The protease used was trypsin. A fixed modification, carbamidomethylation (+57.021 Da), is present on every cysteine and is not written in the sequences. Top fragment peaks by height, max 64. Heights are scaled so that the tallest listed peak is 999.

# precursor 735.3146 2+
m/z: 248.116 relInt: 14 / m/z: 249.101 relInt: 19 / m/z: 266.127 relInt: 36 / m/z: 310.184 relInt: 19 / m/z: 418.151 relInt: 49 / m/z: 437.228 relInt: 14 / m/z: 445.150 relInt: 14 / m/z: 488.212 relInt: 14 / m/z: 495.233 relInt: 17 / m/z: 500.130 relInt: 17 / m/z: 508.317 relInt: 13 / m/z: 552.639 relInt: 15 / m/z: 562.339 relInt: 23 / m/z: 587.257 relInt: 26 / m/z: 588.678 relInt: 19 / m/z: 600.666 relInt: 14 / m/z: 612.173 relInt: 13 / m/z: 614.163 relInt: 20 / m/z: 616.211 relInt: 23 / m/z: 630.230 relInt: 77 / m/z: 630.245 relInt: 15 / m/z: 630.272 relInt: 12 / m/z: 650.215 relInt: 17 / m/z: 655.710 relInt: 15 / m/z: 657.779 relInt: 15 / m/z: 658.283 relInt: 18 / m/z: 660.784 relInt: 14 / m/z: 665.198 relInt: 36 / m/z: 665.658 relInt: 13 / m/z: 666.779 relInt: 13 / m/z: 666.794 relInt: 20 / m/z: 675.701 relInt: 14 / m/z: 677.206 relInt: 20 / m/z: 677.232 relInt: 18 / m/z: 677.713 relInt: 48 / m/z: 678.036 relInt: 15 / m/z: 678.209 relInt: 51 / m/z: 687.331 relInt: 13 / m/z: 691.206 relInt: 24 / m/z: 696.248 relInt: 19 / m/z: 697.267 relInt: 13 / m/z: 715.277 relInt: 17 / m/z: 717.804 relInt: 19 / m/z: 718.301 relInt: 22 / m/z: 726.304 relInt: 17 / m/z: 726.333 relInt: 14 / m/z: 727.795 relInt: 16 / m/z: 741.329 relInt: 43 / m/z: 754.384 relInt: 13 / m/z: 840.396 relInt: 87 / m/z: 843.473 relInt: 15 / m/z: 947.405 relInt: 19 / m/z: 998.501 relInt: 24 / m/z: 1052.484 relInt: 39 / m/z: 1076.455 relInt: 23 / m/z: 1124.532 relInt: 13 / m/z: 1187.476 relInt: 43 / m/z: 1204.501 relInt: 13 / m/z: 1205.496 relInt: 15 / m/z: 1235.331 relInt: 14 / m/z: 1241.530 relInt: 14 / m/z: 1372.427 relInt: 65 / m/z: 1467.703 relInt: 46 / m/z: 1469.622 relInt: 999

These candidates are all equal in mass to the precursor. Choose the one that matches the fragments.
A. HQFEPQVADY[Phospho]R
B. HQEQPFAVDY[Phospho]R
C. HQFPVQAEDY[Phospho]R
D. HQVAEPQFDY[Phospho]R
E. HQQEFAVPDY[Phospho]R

The peptide is HQQEFAVPDY[Phospho]R (E). How many b and y ions does each candidate match? 5 for A, 6 for B, 5 for C, 5 for D and 10 for E.

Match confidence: 0.99
Interpreted peaks: {"248.116": "b2-H2O", "249.101": "b2-NH3", "266.127": "b2", "418.151": "y2", "630.230": "y4", "657.779": "y10-H2O^2+", "658.283": "y10-NH3^2+", "666.779": "y10^2+", "726.304": "precursor-H2O^2+", "741.329": "b6", "840.396": "b7", "947.405": "y7", "1052.484": "b9", "1076.455": "y8", "1187.476": "y9-NH3", "1204.501": "y9", "1205.496": "y9 isotope", "1469.622": "precursor"}